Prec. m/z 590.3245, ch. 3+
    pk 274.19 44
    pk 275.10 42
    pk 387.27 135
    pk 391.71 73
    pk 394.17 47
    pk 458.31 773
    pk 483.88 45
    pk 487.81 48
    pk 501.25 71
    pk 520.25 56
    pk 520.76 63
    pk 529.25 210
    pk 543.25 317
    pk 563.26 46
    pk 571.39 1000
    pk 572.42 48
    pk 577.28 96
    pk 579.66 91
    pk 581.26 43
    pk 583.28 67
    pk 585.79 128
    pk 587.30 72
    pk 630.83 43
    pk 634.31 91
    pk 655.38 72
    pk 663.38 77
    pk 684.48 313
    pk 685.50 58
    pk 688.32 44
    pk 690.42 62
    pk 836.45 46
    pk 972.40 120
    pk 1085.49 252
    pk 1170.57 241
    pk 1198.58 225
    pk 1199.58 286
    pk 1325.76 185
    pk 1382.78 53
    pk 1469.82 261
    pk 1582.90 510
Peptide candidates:
1) GELSGHFEDLLLAIVR 0.99
Modifications: none
Elemental formula: C80H129N21O24
Monoisotopic mass: 1767.9519 Da
Precursor mass error: -0.1 ppm
Explained intensity: 72%
Cleavages seen: 11 of 15
Observed mass: 1767.952 Da
Order taken from the database: G1-E2, F7-D9, V15-R16
Explained peaks:
* 274.19 = y2
* 387.27 = y3
* 458.31 = y4
* 543.25 = b10^2+
* 563.26 = b6-H2O
* 571.39 = y5
* 581.26 = b6
* 663.38 = y11^2+
* 684.48 = y6
* 972.40 = b9
* 1085.49 = b10
* 1198.58 = b11
* 1199.58 = b11 isotope
* 1325.76 = y11
* 1382.78 = y12
* 1469.82 = y13
* 1582.90 = y14

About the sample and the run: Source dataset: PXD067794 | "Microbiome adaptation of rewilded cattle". Sample species: Bos taurus. Microbial cells washed off faeces with tert-butanol/Tween buffer, bead-beaten in SDS lysis buffer, cleaned by SDS-PAGE, in-gel trypsin digestion; nano-LC-MS/MS on a timsTOF Pro. Sample details: material: feces; setting: rewilded free-ranging herd, forest and coastal foraging; extract: microbial cell protein, in-gel tryptic digest. The peptides come from proteins digested with trypsin. For these measurements the instrument was timsTOF Pro.